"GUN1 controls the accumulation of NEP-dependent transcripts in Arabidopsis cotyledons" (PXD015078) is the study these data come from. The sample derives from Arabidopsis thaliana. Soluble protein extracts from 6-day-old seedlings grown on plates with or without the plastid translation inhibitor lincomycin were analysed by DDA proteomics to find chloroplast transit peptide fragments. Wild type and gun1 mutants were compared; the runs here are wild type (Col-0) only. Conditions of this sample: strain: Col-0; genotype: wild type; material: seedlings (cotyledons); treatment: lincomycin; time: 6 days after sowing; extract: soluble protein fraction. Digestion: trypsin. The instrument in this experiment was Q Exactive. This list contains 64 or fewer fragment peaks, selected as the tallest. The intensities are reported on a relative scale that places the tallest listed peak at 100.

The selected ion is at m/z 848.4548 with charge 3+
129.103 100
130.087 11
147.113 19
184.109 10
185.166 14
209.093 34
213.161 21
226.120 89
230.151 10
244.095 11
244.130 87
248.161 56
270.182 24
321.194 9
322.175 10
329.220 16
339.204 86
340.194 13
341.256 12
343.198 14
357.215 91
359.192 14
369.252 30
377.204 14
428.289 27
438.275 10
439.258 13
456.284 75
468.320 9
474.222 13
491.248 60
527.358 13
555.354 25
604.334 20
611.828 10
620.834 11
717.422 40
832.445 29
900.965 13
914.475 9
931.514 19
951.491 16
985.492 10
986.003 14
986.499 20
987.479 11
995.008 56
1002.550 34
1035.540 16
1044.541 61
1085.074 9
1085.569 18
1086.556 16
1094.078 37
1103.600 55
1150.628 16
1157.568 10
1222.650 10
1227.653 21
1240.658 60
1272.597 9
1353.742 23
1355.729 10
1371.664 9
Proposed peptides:
- DKLVVSTSC(+57.02)SLLHTAVDLINETK 99%
PTMs: carbamidomethylation on C9
Chemical formula: C109H187N29O38S
Precursor error: +4.4 ppm
Backbone bonds with an ion: 18 of 22
Measured neutral mass: 2542.343 Da
Stretches of unproven order: D1-K2, S8-L11
Peak assignments:
- 129.103: y1-H2O
- 130.087: y1-NH3
- 147.113: y1
- 185.166: int(LV-CO)
- 213.161: int(LV)
- 226.120: b2-H2O
- 230.151: y2-H2O
- 244.095: int(NE)
- 244.130: b2
- 248.161: y2
- 329.220: a3
- 339.204: b3-H2O
- 341.256: int(KLV)
- 357.215: b3
- 359.192: y3-H2O
- 377.204: y3
- 428.289: a4
- 438.275: b4-H2O
- 439.258: b4-NH3
- 456.284: b4
- 474.222: y4-NH3
- 491.248: y4
- 527.358: a5
- 555.354: b5
- 604.334: y5
- 611.828: y11-H2O++
- 620.834: y11++
- 717.422: y6
- 832.445: y7
- 900.965: y16++
- 931.514: y8
- 951.491: y17++
- 986.003: y18-H2O++
- 986.499: y18-NH3++
- 995.008: y18++
- 1002.550: y9
- 1035.540: y19-H2O++
- 1044.541: y19++
- 1085.074: y20-H2O++
- 1085.569: y20-H2O++ isotope
- 1094.078: y20++
- 1103.600: y10
- 1150.628: y21++
- 1222.650: y11-H2O
- 1240.658: y11
- 1353.742: y12